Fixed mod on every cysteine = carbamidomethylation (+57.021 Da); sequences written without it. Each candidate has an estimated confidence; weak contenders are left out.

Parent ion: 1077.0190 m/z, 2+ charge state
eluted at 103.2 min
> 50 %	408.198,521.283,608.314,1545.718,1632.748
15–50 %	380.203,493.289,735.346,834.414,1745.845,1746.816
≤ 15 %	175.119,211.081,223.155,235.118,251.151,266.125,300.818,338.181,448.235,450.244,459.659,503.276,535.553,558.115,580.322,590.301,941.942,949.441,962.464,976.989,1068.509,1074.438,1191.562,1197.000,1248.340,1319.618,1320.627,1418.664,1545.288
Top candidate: AAGAHLSPQELEDVGTELCR (confident, 99%)
Monoisotopic mass: 2152.0219 Da; Bonds covered: 11 of 19; Taxon: Rattus norvegicus; Neutral mass: 2152.023 Da; Order not shown by the fragments: A1-A4, P8-Q9, L11-E12, G15-E17, L18-C19
Ions assigned:
- 175.119: y1
- 223.155: int(HL-CO)
- 251.151: int(HL)
- 266.125: int(GAH)
- 338.181: int(HLS)
- 380.203: a5
- 408.198: b5
- 448.235: y3
- 493.289: a6
- 503.276: b6-H2O
- 521.283: b6
- 580.322: a7
- 590.301: b7-H2O
- 608.314: b7
- 735.346: y6
- 834.414: y7
- 941.942: y16++
- 949.441: y8
- 962.464: b10
- 1068.509: p-NH3++
- 1191.562: y10
- 1319.618: b13
- 1320.627: y11
- 1545.718: y13
- 1632.748: y14
- 1745.845: y15

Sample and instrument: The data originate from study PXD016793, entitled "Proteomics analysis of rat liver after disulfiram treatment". The biological source of the sample is Rattus norvegicus. Conditions of this sample: strain: Sprague-Dawley; material: liver; treatment: disulfiram; dose: 100 mg/kg body weight; medium: standard diet; time: 12 weeks. Peptides were generated by digestion with trypsin. MS instrument: Q Exactive | fragmentation: HCD.